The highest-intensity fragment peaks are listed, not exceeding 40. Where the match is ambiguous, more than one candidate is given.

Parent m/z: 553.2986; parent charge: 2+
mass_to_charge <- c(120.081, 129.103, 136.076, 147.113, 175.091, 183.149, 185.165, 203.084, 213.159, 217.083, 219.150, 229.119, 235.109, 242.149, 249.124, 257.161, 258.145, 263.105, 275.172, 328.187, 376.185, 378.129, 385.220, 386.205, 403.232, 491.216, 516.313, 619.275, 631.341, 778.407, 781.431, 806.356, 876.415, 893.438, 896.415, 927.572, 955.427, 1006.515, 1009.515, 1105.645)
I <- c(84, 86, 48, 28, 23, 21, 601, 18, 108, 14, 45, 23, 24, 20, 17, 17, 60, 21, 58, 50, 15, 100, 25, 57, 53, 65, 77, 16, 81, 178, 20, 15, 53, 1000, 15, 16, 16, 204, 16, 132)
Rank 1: VIDFDLQQK
How sure: almost certain, 99%
Modified residues: none
Chemical formula: C50H80N12O16
Monoisotopic mass: 1104.5815 Da
Precursor mass error: +1.0 ppm
Share of listed intensity explained: 88%
Backbone bonds with an ion: 8 of 8
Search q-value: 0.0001
Protein match: Inositol-3-phosphate synthase (LOC113499177, A0A7E5W4A1)
Residues: 156-164
Taxon: Trichoplusia ni
Ion assignments:
| m/z | ion |
|---|---|
| 147.113 | y1 |
| 275.172 | y2 |
| 403.232 | y3 |
| 516.313 | y4 |
| 631.341 | y5 |
| 778.407 | y6 |
| 893.438 | y7 |
| 1006.515 | y8 |
| 213.159 | b2 |
| 328.187 | b3 |
| 129.103 | y1-H2O |
| 257.161 | y2-H2O |
| 258.145 | y2-NH3 |
| 385.220 | y3-H2O |
| 386.205 | y3-NH3 |
| 876.415 | y7-NH3 |
| 185.165 | a2 |
| 229.119 | int. ID |
| 235.109 | int. DF-CO |
| 242.149 | int. LQ |
| 263.105 | int. DF |
| 376.185 | int. IDF |
| 378.129 | int. DFD |
| 491.216 | int. IDFD |
| 120.081 | Imm-F |

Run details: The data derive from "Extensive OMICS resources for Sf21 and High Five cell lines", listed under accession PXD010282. Organisms in this study: Spodoptera frugiperda and Trichoplusia ni. Sample conditions: strain: High Five; material: cells; extract: tryptic peptides, high pH reversed-phase prefractionated; method: MaxQuant Andromeda peak list, HCD FTMS. Digest: trypsin. Fragment peaks have been charge-reduced to 1+ wherever their charge could be determined.